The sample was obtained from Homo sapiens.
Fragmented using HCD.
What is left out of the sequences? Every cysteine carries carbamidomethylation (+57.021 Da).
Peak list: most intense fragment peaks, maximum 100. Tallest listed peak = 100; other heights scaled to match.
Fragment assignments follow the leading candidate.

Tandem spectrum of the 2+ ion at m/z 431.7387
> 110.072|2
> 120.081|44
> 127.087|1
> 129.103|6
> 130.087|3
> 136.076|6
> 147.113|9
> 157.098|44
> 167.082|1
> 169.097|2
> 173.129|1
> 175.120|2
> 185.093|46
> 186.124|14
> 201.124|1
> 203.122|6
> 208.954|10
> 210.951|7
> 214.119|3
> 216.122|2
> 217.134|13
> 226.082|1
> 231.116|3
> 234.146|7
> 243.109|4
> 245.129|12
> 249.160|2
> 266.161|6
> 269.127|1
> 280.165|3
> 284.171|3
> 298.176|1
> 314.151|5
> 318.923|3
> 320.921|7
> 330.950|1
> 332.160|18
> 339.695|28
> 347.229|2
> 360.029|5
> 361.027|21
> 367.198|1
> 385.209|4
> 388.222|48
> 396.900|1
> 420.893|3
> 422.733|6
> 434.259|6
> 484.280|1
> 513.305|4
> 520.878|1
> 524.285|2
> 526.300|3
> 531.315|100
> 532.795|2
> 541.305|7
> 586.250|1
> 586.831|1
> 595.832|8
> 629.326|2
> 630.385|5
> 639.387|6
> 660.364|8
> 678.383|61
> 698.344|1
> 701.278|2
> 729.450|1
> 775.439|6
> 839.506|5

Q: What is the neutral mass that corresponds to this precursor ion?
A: It comes to 861.463 Da, via (m/z − 1.00728) × 2.

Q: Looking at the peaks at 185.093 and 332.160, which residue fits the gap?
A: A residue mass of 147.068, that of phenylalanine (F), matches the observed gap of 147.067.

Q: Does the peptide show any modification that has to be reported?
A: The answer is no.

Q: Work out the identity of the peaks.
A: immonium F (120.081); y1-H2O (129.103); y1-NH3 (130.087); y1 (147.113); a2 (157.098); b2-H2O (167.082); SL-CO internal (173.129); b2 (185.093); SL internal (201.124); PF-CO internal (217.134); y2 (234.146); PF internal (245.129); y5²⁺ (266.161); PSL-H2O internal (280.165); PSL internal (298.176); b3-H2O (314.151); b3 (332.160); y6²⁺ (339.695); y3 (347.229); PSLS internal (385.209); y7²⁺ (388.222); p-H2O²⁺ (422.733); y4 (434.259); y5-H2O (513.305); y5 (531.315); b6 (629.326); y6 (678.383); y7 (775.439)

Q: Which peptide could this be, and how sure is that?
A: SPFPSLSK [confident, 99%]

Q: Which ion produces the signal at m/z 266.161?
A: Ion y5²⁺ is the peak at m/z 266.161: the last 5 residues (PSLSK), charge 2+.